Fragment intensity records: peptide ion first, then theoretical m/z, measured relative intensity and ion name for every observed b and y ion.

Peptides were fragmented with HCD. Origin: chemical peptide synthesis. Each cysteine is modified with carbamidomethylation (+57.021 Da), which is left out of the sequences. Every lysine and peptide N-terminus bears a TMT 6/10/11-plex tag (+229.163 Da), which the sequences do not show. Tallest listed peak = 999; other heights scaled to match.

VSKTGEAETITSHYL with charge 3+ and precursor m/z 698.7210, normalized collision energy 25
295.165: 421 (y2) | 329.239: 53 (b1) | 387.268: 53 (b3++) | 432.224: 342 (y3) | 437.792: 53 (b4++)
519.256: 131 (y4) | 530.824: 184 (b6++) | 566.342: 105 (b7++) | 620.304: 131 (y5) | 630.864: 316 (b8++)
681.387: 605 (b9++) | 737.930: 500 (b10++) | 788.453: 605 (b11++) | 831.969: 999 (b12++) | 834.436: 26 (y7)
883.462: 26 (y14++) | 900.499: 210 (b13++)

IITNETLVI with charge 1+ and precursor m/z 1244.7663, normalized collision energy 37
231.170: 20 (y2) | 343.254: 999 (b1) | 456.338: 589 (b2) | 557.386: 270 (b3) | 671.429: 250 (b4)
800.472: 460 (b5) | 901.519: 430 (b6) | 902.519: 20 (y8) | 1014.603: 110 (b7) | 1113.672: 30 (b8)

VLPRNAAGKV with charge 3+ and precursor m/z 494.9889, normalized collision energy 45
118.086: 40 (y1) | 329.239: 699 (b1) | 348.242: 160 (b4++) | 405.263: 60 (b5++) | 440.782: 30 (b6++)
442.323: 999 (b2) | 475.344: 130 (y2) | 504.811: 30 (b8++) | 521.322: 120 (y8++) | 532.366: 400 (y3)
577.864: 130 (y9++) | 603.403: 300 (y4) | 674.440: 150 (y5) | 788.483: 110 (y6) | 1008.615: 40 (b8)

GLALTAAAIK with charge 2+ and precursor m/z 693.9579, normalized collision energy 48
287.192: 699 (b1) | 376.276: 579 (y1) | 400.276: 809 (b2) | 471.313: 999 (b3) | 489.360: 220 (y2)
560.397: 170 (y3) | 584.397: 430 (b4) | 631.434: 130 (y4) | 702.471: 80 (y5) | 756.482: 280 (b6)
803.519: 80 (y6) | 827.519: 250 (b7) | 898.556: 120 (b8) | 916.603: 20 (y7) | 987.640: 20 (y8)

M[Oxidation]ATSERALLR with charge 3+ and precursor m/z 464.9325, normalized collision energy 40
175.119: 999 (y1) | 288.203: 170 (y2) | 314.716: 300 (y5++) | 377.206: 50 (b1) | 379.238: 70 (y6++)
401.287: 180 (y3) | 422.754: 280 (y7++) | 448.243: 50 (b2) | 461.237: 30 (b6++) | 472.324: 450 (y4)
473.277: 80 (y8++) | 508.796: 639 (y9++) | 549.290: 20 (b3) | 945.548: 20 (y8) | 1016.585: 30 (y9)